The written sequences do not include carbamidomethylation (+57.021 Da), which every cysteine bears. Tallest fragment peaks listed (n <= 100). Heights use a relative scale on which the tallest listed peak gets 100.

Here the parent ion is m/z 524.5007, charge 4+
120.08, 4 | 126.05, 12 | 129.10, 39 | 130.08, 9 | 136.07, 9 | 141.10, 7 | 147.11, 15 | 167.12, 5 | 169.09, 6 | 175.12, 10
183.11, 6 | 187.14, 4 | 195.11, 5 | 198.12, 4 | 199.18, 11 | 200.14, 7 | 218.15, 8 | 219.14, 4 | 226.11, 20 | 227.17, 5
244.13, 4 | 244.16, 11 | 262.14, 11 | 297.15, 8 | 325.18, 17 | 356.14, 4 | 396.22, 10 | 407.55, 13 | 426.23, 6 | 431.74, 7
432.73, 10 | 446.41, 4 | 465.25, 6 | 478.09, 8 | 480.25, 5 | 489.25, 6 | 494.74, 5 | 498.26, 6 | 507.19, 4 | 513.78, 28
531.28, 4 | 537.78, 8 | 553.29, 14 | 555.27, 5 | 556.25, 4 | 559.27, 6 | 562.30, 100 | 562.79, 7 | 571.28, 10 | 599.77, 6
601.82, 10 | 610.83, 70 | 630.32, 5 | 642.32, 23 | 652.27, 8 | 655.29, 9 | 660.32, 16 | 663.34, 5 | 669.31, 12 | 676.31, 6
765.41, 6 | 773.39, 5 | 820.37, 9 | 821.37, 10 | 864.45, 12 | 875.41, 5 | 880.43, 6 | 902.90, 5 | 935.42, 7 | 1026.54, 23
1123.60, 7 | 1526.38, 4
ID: KAPEENVESCSPHDSPIAK, 90%
Modifications: only the fixed ones; Share of listed intensity explained: 19%; Bonds covered: 9 of 18; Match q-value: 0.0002; Measured neutral mass: 2093.974 Da; Order not shown by the fragments: K1-A2, P3-E4, V7-E8, C10-S11, P12-I17
Ions assigned: y1-H2O at 129.10; y1 at 147.11; b6 at 669.31; y8 at 864.45; y8²⁺ at 432.73; y1-NH3 at 130.08; y12-H2O²⁺ at 655.29; y2 at 218.15; b2 at 200.14; y11²⁺ at 599.77; b2-NH3 at 183.11; b4 at 426.23; b5 at 555.27; y10²⁺ at 556.25

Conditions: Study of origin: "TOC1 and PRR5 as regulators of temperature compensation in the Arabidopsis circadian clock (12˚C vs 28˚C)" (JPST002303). Origin (species): Arabidopsis thaliana. The protease used was trypsin. Fragmentation: HCD; instrument: Orbitrap Exploris 480.